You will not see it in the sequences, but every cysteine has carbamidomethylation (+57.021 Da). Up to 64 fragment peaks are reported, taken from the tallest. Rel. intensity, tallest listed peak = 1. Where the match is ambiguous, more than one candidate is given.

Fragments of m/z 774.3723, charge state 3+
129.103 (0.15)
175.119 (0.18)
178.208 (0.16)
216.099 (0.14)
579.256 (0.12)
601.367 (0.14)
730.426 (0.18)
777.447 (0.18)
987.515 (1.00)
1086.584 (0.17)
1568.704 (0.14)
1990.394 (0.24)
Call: NTSQNNDNFSLVEQEELIAR (confidence 90%)
Elemental formula: C96H153N29O38; Monoisotopic mass: 2320.0931 Da; Share of listed intensity explained: 58%; Cleavages seen: 5 of 19; Taxon: Trichoplusia ni; Measured neutral mass: 2320.095 Da
What each peak is: 175.12: y1 | 216.10: b2 | 601.37: y5 | 987.52: y8 | 1086.58: y9

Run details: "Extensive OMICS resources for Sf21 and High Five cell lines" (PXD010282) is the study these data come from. Organisms in this study: Spodoptera frugiperda and Trichoplusia ni. Recorded for this sample: strain: High Five; material: cells; extract: tryptic peptides, high pH reversed-phase prefractionated; method: MaxQuant Andromeda peak list, HCD FTMS. The digesting enzyme was trypsin. Peaks come from MaxQuant's processed lists, in which most multiply charged fragments are given as 1+.